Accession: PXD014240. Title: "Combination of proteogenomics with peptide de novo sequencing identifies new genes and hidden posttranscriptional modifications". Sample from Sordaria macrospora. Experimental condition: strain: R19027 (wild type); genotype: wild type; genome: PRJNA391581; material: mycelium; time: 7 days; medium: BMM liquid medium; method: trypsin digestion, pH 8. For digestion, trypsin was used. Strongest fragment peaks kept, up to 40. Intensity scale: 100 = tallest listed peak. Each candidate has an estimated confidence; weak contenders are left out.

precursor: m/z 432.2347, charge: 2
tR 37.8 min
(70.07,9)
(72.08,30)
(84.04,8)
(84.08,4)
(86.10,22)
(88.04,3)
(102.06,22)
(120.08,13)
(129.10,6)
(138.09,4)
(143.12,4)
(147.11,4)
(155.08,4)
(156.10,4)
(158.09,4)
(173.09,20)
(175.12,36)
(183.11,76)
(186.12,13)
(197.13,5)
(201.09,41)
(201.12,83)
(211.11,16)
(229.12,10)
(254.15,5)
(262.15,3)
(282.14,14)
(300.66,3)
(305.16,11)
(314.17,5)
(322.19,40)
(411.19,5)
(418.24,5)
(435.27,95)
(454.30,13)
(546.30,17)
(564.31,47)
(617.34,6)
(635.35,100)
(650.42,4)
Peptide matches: {"EVAELFR": 0.99}
Molecular formula: C39H62N10O12
Calculated monoisotopic mass: 862.4549 Da
Share of listed intensity explained: 80%
Cleavages seen: 5 of 6
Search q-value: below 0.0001
Species: Sordaria macrospora
Neutral mass: 862.455 Da
Residues the ladder does not order: E1-V2
Peak labels: 175.12 [y1] | 322.19 [y2] | 435.27 [y3] | 564.31 [y4] | 635.35 [y5] | 229.12 [b2] | 158.09 [y1-NH3] | 305.16 [y2-NH3] | 418.24 [y3-NH3] | 546.30 [y4-H2O] | 617.34 [y5-H2O] | 211.11 [b2-H2O] | 282.14 [b3-H2O] | 411.19 [b4-H2O] | 102.06 [a1] | 201.12 [a2] | 173.09 [int AE-CO] | 201.09 [int AE] | 314.17 [int AEL] | 72.08 [Imm-V] | 84.04 [Imm-E-H2O] | 86.10 [Imm-L/I] | 120.08 [Imm-F]